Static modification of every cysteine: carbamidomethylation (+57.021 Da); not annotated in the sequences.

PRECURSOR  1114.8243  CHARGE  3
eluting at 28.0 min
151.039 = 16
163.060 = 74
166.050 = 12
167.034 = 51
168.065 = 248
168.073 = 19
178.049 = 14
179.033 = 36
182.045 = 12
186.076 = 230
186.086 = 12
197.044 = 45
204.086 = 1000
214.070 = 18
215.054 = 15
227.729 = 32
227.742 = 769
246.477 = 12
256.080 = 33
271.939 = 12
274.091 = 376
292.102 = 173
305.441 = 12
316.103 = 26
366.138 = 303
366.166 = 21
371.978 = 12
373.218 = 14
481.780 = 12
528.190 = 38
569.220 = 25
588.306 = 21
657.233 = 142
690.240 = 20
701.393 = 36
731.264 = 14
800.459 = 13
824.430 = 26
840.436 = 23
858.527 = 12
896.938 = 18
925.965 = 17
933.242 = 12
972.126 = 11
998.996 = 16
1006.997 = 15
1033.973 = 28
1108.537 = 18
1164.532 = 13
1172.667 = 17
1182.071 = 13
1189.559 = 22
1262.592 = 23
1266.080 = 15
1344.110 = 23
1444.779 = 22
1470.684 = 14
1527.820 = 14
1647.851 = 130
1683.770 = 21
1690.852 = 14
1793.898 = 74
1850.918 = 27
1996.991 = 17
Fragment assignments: [(168.065, "oxonium HexNAc-2H2O"), (186.076, "oxonium HexNAc-H2O"), (186.086, "b2"), (204.086, "oxonium HexNAc"), (274.091, "oxonium NeuAc-H2O"), (292.102, "oxonium NeuAc"), (366.138, "oxonium HexHexNAc"), (373.218, "y3"), (528.190, "oxonium Hex2HexNAc"), (588.306, "y5"), (657.233, "oxonium HexHexNAcNeuAc"), (701.393, "y6"), (800.459, "y7"), (824.430, "Y1++"), (840.436, "b9-NH3"), (925.965, "Y2++"), (998.996, "Y2+Fuc++"), (1006.997, "Y3++"), (1172.667, "y11"), (1444.779, "Y0"), (1647.851, "Y1"), (1793.898, "Y1+Fuc"), (1850.918, "Y2"), (1996.991, "Y2+Fuc")]
Plausible peptides:
#1 AN[Glycan:HexNAc4Hex4Fuc1NeuAc1]STGTLVITNPTR [very likely, 90%]
Modified residues: an N-glycan of composition HexNAc4Hex4Fuc1NeuAc1 on N2
Calculated mass: 3341.4503 Da
Precursor mass error: +0.2 ppm
Explained intensity: 65%
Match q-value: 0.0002
Measured neutral mass: 3341.451 Da

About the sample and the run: Proteolytic enzyme: trypsin. Tandem mass spectra were obtained by HCD.